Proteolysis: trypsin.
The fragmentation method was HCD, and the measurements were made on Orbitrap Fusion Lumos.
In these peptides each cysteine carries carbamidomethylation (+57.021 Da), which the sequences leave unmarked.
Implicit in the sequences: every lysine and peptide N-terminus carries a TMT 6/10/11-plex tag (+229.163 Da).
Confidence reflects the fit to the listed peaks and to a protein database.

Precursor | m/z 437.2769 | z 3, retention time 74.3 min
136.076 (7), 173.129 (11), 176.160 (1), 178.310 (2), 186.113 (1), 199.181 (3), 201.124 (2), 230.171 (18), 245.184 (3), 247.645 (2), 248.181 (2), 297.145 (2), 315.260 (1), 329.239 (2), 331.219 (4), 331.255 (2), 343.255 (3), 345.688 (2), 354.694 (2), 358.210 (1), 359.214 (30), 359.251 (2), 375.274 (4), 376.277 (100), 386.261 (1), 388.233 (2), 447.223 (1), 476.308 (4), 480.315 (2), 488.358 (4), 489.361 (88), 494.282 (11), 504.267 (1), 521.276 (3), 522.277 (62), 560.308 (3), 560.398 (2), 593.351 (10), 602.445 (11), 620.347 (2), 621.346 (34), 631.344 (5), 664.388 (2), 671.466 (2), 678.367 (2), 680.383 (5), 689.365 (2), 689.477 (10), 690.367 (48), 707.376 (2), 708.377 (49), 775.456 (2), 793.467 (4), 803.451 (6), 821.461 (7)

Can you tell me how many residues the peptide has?
Number of residues: 7.

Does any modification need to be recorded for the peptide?
None to report.

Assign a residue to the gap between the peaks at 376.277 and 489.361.
Measured gap 113.084 versus residue mass 113.084: a match to leucine or isoleucine (L/I).

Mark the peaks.
immonium Y at 136.076, internal-SL-CO at 173.129, internal-SL at 201.124, intact tag at 230.171, y2(2+) at 245.184, a1 at 331.219, b1 at 359.214, y1-NH3 at 359.251, y1 at 376.277, y5-NH3(2+) at 386.261, y6(2+) at 476.308, y2 at 489.361, a2 at 494.282, b2-H2O at 504.267, b2 at 522.277, a3 at 593.351, y3 at 602.445, b3 at 621.346, y4-H2O at 671.466, a4 at 680.383, y4 at 689.477, b4-H2O at 690.367, b4 at 708.377, a5 at 793.467, b5-H2O at 803.451, b5 at 821.461

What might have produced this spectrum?
EYVSLLK (0.99)

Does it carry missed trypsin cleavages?
Count: 0.

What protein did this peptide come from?
Photosystem I reaction center subunit V, chloroplastic (PSAG, Q9S7N7), residues 114 to 120 (other genes whose proteins hold it: 2).

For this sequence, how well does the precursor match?
The calculated m/z equals 437.2759; accordingly, the error equals +2.3 ppm.

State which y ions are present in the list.
y1, y2, y3, y4 and y6.